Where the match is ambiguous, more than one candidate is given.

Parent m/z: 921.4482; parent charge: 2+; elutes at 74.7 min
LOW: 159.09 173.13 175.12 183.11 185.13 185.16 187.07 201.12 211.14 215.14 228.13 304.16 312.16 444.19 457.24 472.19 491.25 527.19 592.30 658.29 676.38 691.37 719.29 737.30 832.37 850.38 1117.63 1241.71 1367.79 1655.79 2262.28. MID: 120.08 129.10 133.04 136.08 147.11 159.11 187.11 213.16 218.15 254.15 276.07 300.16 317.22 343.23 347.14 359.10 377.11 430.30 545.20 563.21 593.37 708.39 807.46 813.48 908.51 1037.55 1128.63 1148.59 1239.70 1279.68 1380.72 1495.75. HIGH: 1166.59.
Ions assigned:
1166.59: y_10
377.11: int(C(cam)DT)
1279.68: y_11
1037.55: y_9
908.51: y_8
276.07: int(C(cam)D)
133.04: imm C(cam)
359.10: int(C(cam)DT-18)
159.11: a_2
593.37: y_5
1495.75: y_13
1380.72: y_12
708.39: y_6
1148.59: y_10-18
317.22: y_3
545.20: b_5-18
218.15: y_2
136.08: imm Y
807.46: y_7
430.30: y_4
213.16: int(LV)
563.21: b_5
129.10: y_1-18
347.14: b_3
147.11: y_1
187.11: b_2
201.12: y_2-17
185.16: int(LV-28)
691.37: y_6-17
215.14: int(TI)
491.25: int(VDYL)
658.29: b_6-18
1655.79: y_14
Proposed sequence: SVC(cam)DTIEETVDYLVAK - almost certain, 99%
Modifications: carbamidomethylation on C3 | Monoisotopic mass: 1840.8764 Da | Mass error: +2.9 ppm | Intensity explained: 73% | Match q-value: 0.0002 | Precursor neutral mass: 1840.882 Da | Termini: one end was not made by the enzyme | Residues whose order the peaks leave open: S1-V2

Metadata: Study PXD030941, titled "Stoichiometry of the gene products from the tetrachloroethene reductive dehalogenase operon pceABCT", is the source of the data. Digested with trypsin. Mass spectrometer: Orbitrap Exploris 480.